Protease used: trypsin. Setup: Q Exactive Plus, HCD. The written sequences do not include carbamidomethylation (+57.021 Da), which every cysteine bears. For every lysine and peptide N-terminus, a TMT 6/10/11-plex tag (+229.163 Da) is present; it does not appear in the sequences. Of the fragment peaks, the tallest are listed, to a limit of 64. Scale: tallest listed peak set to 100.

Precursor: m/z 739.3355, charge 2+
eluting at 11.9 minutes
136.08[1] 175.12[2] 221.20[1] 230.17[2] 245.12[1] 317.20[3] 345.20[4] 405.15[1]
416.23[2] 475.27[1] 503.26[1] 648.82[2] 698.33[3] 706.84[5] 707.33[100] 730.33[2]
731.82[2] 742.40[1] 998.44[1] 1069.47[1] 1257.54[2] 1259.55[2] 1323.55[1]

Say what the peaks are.
y1+: 175.12
b1+: 345.20
b2+: 416.23
b3+: 503.26
y2-NH3+: 245.12
y3-NH3+: 405.15
y9-CH4SO+: 998.44
y10-CH4SO+: 1069.47
b6-CH4SO+: 742.40
a1+: 317.20
a3+: 475.27
p-CH4SO++: 707.33
p-H2O++: 730.33
imm Y: 136.08
intact tag: 230.17

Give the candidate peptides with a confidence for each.
DASM[Oxidation]GVSYCSR
Certainty: very strong